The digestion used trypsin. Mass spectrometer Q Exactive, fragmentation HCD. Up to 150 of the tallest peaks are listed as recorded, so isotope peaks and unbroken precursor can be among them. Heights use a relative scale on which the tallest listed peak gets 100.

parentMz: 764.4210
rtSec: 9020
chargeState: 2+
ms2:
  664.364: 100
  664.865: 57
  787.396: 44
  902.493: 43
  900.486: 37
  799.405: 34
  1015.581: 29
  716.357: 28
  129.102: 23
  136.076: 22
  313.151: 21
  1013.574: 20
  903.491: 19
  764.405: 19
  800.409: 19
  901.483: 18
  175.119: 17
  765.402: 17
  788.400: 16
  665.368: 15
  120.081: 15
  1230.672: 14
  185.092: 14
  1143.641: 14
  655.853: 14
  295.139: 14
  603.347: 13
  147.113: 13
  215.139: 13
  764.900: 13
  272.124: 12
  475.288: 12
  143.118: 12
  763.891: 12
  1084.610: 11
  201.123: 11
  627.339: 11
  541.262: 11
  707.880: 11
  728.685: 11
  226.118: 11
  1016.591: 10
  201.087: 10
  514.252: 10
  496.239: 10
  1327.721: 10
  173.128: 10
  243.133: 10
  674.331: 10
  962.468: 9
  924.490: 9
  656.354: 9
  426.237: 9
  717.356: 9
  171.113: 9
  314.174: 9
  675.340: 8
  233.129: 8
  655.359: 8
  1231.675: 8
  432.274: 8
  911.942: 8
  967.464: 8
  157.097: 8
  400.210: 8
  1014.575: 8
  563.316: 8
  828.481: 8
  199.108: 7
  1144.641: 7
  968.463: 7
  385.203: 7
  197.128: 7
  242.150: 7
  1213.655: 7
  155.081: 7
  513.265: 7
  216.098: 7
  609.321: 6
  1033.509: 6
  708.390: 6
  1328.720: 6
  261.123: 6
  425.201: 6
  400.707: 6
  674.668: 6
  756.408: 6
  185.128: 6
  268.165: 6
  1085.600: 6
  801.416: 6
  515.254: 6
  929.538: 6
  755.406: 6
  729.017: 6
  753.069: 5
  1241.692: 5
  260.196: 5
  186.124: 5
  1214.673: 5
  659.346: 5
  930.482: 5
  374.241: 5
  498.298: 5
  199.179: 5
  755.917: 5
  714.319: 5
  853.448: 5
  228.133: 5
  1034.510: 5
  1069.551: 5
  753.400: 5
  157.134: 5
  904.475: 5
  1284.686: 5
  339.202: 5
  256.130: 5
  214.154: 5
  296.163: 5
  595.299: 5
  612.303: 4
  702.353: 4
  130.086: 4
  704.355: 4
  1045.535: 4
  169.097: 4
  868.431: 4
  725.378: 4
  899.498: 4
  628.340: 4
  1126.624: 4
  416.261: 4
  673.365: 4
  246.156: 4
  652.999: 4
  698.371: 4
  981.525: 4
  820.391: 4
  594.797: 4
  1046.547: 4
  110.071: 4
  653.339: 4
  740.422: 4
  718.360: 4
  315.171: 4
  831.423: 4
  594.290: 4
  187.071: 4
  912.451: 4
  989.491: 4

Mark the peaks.
129.102 y1-H2O | 130.086 y1-NH3 | 147.113 y1 | 173.128 a2 | 201.123 b2 | 260.196 y2 | 272.124 SPS internal | 295.139 PSQ-H2O internal | 313.151 PSQ internal | 374.241 y3 | 385.203 b4 | 426.237 PSQL internal | 475.288 y4 | 496.239 b5-NH3 | 513.265 b5 | 541.262 PSQLD internal | 563.316 y10-H2O++ | 603.347 y5 | 609.321 b6-NH3 | 655.359 y12-H2O++ | 655.853 y12-NH3++ | 656.354 y12-NH3++ 13C | 664.364 y12++ | 664.865 y12++ 13C | 665.368 y12++ 13C2 | 707.880 y13++ | 755.917 prec-NH3++ | 902.493 y8 | 903.491 y8 13C | 1015.581 y9 | 1016.591 y9 13C | 1143.641 y10 | 1144.641 y10 13C | 1230.672 y11 | 1231.675 y11 13C | 1327.721 y12 | 1328.720 y12 13C

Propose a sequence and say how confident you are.
LSPSQLDALQTNLK
Reliability: 0.99